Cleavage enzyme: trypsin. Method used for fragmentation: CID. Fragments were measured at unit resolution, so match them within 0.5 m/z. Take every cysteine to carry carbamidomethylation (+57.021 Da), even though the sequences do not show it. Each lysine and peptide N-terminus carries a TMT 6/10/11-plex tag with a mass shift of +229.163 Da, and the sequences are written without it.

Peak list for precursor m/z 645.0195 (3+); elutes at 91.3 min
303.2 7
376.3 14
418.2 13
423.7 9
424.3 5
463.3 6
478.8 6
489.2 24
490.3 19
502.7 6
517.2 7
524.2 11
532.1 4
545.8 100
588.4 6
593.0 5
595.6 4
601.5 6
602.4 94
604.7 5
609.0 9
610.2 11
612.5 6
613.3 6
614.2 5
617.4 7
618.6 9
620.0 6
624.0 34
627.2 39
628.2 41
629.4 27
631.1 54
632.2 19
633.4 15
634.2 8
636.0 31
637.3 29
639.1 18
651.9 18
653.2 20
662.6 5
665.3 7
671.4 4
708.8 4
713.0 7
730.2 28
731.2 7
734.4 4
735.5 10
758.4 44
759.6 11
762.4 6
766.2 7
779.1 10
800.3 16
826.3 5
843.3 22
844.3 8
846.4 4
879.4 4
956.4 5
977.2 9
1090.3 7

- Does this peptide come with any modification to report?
  Yes. What should be reported: oxidation on M5.

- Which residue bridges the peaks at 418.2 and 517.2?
  The peaks are 99.0 apart, matching valine (V) with residue mass 99.1.

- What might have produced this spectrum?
  1) ELINM[+15.9949]MLLVNVDQR (prob. 0.95)

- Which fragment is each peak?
  m/z 303.2: y(2)
m/z 418.2: y(3)
m/z 517.2: y(4)
m/z 631.1: y(5)
m/z 730.2: y(6)
m/z 843.3: y(7)
m/z 956.4: y(8)
m/z 478.8: y(8)^2+
m/z 846.4: b(5)
m/z 423.7: b(5)^2+
m/z 977.2: b(6)
m/z 489.2: b(6)^2+
m/z 1090.3: b(7)
m/z 545.8: b(7)^2+
m/z 602.4: b(8)^2+
m/z 651.9: b(9)^2+
m/z 708.8: b(10)^2+
m/z 758.4: b(11)^2+
m/z 639.1: prec-H2O^3+
m/z 632.2: y(5) M+1
m/z 844.3: y(7) M+1

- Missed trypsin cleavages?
  There are none.

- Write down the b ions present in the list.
  b5, b6, b7, b8, b9, b10 and b11.

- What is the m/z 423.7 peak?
  Ion: b(5)^2+. m/z: 423.7. Corresponds to the first 5 residues (ELINM), charge 2+.

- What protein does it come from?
  Serine/threonine-protein kinase DCLK1 (Dclk1, Q9JLM8), residues 638 to 651.